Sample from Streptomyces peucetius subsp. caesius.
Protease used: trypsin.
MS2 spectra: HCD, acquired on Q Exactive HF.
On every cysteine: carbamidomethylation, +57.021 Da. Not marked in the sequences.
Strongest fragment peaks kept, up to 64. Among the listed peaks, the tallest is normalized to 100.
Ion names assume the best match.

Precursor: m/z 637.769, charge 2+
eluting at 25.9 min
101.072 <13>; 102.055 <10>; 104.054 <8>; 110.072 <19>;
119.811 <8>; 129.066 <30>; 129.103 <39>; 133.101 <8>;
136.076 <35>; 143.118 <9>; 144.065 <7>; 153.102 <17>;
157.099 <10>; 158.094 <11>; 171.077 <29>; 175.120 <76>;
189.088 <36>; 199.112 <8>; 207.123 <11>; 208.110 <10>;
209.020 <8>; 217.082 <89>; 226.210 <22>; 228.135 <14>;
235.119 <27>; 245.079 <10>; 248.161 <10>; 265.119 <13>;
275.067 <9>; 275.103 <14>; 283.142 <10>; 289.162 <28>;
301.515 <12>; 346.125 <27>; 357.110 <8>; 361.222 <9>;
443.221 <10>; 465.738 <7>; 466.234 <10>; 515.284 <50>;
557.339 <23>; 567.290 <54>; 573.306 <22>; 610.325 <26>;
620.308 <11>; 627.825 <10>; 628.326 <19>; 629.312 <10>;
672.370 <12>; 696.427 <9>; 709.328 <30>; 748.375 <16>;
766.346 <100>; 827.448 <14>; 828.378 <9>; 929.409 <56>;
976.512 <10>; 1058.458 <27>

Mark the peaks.
175.12 is y1 +R, 289.16 is y2 +N, 709.33 is y6, 766.35 is y7 +G, 929.41 is y8 +Y, 1058.46 is y9 +E, 217.08 is b2 +TD, 346.13 is b3 +E, 158.09 is y1-NH3, 189.09 is a2, 245.08 is internal DE, 102.06 is imm E, 136.08 is imm Y

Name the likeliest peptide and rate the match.
TDEYGGSFENR
ID confidence: firm
Close rivals: nothing close

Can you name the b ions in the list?
b2 and b3.

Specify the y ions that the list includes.
y1, y2, y6, y7, y8 and y9.

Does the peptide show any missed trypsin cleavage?
Missed sites: 0.

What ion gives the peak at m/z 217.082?
Peak m/z 217.082 -> b2: the first 2 residues (TD), charge 1+.